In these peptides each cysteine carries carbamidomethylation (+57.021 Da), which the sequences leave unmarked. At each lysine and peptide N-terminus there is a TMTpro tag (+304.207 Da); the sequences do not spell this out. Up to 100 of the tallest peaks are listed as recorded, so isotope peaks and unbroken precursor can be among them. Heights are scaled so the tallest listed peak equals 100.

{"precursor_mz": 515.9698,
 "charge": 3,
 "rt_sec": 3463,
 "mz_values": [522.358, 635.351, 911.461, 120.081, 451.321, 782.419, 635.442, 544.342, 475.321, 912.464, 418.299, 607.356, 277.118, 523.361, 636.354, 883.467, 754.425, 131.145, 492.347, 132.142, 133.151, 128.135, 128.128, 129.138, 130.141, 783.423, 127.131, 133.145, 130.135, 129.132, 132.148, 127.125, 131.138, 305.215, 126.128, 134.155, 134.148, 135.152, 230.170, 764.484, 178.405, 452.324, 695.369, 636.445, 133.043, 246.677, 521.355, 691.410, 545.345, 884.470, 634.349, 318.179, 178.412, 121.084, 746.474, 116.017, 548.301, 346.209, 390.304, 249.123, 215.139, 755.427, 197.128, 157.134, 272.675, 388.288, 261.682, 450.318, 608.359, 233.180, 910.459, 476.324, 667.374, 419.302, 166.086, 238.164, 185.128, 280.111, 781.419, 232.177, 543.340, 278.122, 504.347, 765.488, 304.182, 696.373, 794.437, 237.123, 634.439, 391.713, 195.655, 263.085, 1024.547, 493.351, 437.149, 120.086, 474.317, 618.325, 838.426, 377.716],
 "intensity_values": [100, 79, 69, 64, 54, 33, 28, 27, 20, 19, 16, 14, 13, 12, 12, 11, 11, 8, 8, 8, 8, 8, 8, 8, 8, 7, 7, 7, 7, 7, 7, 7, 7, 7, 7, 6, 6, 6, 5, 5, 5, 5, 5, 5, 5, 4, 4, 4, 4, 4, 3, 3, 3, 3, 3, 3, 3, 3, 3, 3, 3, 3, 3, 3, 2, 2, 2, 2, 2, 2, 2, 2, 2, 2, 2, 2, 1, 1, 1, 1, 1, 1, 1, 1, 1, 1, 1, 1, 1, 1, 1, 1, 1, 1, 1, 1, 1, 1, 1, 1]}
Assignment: LGCFEIAK, secure, 99%
Modifications: only the fixed ones | Elemental formula: C58[13C]14H118N12[15N]4O18S | Monoisotopic mass: 1544.8882 Da | Precursor mass error: -0.4 ppm | Share of listed intensity explained: 86% | Bond coverage: 7 of 7 | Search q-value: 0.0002 | From protein: Protein O-GlcNAcase (OGA, O60502) | Position in protein: 894-901 | Protein's organism: Homo sapiens | Observed mass: 1544.888 Da
Ions assigned:
y1+ 451.32
y2+ 522.36
y2++ 261.68
y3+ 635.44
y4+ 764.48
b1+ 418.30
b2+ 475.32
b3+ 635.35
b4+ 782.42
b5+ 911.46
b6+ 1024.55
y2-H2O+ 504.35
y4-H2O+ 746.47
a1+ 390.30
a3+ 607.36
a4+ 754.43
a5+ 883.47
internal IA-CO 157.13
internal IA 185.13
internal FE-CO 249.12
internal FE 277.12
internal CFE 437.15
immonium F 120.08
immonium C(cam) 133.04
whole tag 305.22
reporter 126.13
reporter 127.13
reporter 127.13
reporter 128.13
reporter 128.14
reporter 129.13
reporter 129.14
reporter 130.14
reporter 130.14
reporter 131.14
reporter 131.15
reporter 132.14
reporter 132.15
reporter 133.15
reporter 133.15
reporter 134.15
reporter 134.16
reporter 135.15
immonium F iso1 121.08
internal FE iso1 278.12
b1+ iso1 419.30
y1+ iso1 452.32
b2+ iso1 476.32
y2+ iso1 523.36
a3+ iso1 608.36
b3+ iso1 636.35
y3+ iso1 636.45
a4+ iso1 755.43
y4+ iso1 765.49
b4+ iso1 783.42
a5+ iso1 884.47
b5+ iso1 912.46

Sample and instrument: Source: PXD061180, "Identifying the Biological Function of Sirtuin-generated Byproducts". Source organism: Homo sapiens. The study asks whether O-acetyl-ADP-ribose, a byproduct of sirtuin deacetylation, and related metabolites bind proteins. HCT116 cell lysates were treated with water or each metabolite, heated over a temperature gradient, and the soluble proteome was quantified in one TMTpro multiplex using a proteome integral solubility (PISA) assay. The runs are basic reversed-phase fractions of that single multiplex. Sample details: strain: HCT116; material: cell lysate; extract: soluble fraction after 48-58 °C heat gradient; multiplexed treatments: water control, O-acetyl-ADP-ribose, ADP-ribose, nicotinamide, NAD, AMP (1 mM each). Digested with trypsin. Which instrument and fragmentation? Orbitrap Fusion Lumos and HCD.